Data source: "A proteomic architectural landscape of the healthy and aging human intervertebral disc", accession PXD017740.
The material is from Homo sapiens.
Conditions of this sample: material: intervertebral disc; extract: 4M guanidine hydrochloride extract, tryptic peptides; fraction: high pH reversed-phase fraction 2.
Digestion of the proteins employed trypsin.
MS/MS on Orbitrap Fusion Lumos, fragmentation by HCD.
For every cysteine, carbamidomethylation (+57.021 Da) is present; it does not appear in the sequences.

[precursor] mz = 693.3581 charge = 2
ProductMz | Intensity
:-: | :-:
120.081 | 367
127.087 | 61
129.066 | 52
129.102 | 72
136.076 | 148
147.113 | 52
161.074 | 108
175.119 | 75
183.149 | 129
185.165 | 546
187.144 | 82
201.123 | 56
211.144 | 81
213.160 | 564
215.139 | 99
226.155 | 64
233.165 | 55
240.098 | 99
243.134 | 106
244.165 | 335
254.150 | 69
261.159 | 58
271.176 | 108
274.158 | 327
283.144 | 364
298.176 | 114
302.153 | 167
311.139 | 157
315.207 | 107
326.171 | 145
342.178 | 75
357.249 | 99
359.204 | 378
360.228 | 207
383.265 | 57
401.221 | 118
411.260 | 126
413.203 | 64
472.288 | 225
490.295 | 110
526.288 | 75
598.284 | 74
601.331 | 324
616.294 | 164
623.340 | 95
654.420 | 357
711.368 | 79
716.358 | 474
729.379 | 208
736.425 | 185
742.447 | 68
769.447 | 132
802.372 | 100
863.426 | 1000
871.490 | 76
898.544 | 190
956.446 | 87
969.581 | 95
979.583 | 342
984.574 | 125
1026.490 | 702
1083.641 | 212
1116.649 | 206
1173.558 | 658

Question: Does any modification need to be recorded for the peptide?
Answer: No, there is none to report.

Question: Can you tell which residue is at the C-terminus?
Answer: Arginine, R.

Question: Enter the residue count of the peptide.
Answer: 11 amino acid residues.

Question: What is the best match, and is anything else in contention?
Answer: VLFYFDEIPSR
Probability correct: 99%

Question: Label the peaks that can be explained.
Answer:
863.43	y7+
1026.49	y8+
1173.56	y9+
213.16	b2+
185.17	a2+
716.36	y6+
359.20	y3+
120.08	imm F
283.14	internal-FY-CO
601.33	y5+
472.29	y4+
360.23	b3+
311.14	internal-FY
136.08	imm Y
183.15	internal-IP-CO
298.18	internal-IPS
243.13	internal-EI
211.14	internal-IP
175.12	y1+
342.18	y3-NH3+
261.16	internal-LF
233.17	internal-LF-CO
Probable co-eluting peptide: ITSEGQILEQPLDPSLIPK (3+), giving y1+ 147.11, b2+ 215.14, y2+ 244.17, y3+ 357.25, b6+ 616.29, y6+ 654.42, b7+ 729.38, y7+ 769.45, y9+ 979.58